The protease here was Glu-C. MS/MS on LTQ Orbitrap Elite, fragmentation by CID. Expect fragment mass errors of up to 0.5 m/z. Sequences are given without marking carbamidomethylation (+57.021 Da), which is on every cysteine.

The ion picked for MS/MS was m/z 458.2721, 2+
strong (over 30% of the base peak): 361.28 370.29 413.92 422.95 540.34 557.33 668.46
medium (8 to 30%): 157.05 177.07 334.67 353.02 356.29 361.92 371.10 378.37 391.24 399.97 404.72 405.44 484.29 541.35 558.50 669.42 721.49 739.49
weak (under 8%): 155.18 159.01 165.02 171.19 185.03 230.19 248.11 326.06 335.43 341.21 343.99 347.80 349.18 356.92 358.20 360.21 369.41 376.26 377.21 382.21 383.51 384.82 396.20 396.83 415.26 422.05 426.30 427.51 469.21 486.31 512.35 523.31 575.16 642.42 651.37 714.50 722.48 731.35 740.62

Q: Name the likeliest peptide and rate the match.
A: AIRQAKASA, 0.99

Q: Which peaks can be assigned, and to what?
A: 157.05: a2, 177.07: y2, 185.03: b2, 230.19: y3-18, 248.11: y3, 341.21: b3, 358.20: y4-18, 370.29: b7^2+, 376.26: y4, 413.92: b8^2+ or y8-18^2+, 422.95: y8^2+, 469.21: b4, 523.31: b5-17, 540.34: b5, 541.35: b5 iso1, 651.37: b6-17, 668.46: b6, 669.42: b6 iso1, 714.50: y7-17, 721.49: b7-18, 731.35: y7, 739.49: b7, 740.62: b7 iso1

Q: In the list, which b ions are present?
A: b2, b3, b4, b5, b6 and b7.

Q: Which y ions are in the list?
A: y2, y3, y4, y7 and y8.

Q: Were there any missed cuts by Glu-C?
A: None.